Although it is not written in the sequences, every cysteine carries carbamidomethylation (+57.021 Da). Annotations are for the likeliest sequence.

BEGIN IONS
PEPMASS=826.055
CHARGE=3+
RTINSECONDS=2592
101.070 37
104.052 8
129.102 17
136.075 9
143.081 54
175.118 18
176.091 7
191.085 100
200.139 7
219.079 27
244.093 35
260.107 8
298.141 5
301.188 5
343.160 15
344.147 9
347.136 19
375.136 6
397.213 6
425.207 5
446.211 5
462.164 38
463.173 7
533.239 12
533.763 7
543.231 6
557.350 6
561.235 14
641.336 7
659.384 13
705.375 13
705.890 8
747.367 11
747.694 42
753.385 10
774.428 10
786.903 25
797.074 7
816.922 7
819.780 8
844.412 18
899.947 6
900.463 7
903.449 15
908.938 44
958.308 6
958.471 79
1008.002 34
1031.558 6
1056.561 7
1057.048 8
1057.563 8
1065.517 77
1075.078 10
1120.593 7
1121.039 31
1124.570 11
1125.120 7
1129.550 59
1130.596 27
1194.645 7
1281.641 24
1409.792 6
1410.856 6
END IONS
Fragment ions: 175.118 is y1, 659.384 is y5, 903.449 is y7, 533.763 is y8 2+, 1281.641 is y10, 705.375 is y11 2+, 786.903 is y12 2+, 844.412 is y13 2+, 908.938 is y14 2+, 958.471 is y15 2+, 1008.002 is y16 2+, 1065.517 is y17 2+, 1129.550 is y18 2+, 219.079 is b2, 347.136 is b3, 462.164 is b4, 561.235 is b5, 1121.039 is y18-NH3 2+, 543.231 is b5-H2O, 191.085 is a2, 533.239 is a5, 244.093 is int(QD), 260.107 is int(MQ), 343.160 is int(QDV), 344.147 is int(VED), 101.070 is immonium Q, 104.052 is immonium M, 136.075 is immonium Y
Best match: SMQDVVEDYKSKYEDEINKR
Chance of being right: 0.99
Modified residues: none
Molecular formula: C105H166N28O39S
Calculated mass: 2475.1588 Da
Explained intensity: 68%

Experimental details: The sample was sourced from Homo sapiens. Digestion of the proteins employed trypsin. The fragments were produced by HCD.